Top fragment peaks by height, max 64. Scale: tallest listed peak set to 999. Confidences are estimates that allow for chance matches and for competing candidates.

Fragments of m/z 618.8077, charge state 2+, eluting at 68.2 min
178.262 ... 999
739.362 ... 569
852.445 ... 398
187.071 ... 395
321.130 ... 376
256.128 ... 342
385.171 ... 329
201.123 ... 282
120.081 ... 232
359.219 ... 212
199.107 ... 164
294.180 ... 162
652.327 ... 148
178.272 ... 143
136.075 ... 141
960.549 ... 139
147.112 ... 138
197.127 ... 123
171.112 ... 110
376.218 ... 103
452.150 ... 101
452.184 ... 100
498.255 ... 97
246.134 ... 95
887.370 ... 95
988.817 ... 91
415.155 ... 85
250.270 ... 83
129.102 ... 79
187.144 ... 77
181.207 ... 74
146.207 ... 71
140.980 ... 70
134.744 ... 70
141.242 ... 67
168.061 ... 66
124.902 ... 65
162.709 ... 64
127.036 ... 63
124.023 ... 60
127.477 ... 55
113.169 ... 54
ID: (+27.99)-GLGEISAASEFK
Probability correct: 85%
Not ruled out: something unlisted (prob. 15%)
Elemental formula: C54H85N13O20; Theoretical neutral mass: 1235.6034 Da; Precursor mass error: -2.0 ppm; Share of listed intensity explained: 39%; Backbone bonds with an ion: 7 of 11; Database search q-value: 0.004; Neutral mass: 1235.601 Da
Assigned peaks:
120.081  immonium F
129.102  y1-H2O
147.112  y1
171.112  a2
199.107  b2
256.128  b3
294.180  y2
385.171  b4
498.255  b5
652.327  y6
739.362  y7
852.445  y8

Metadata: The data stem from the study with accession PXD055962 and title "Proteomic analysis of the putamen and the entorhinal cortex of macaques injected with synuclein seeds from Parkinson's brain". Recorded for this sample: organism: Papio (baboon). The digest was prepared with trypsin. Instrument: Orbitrap Fusion Lumos; fragmentation: HCD.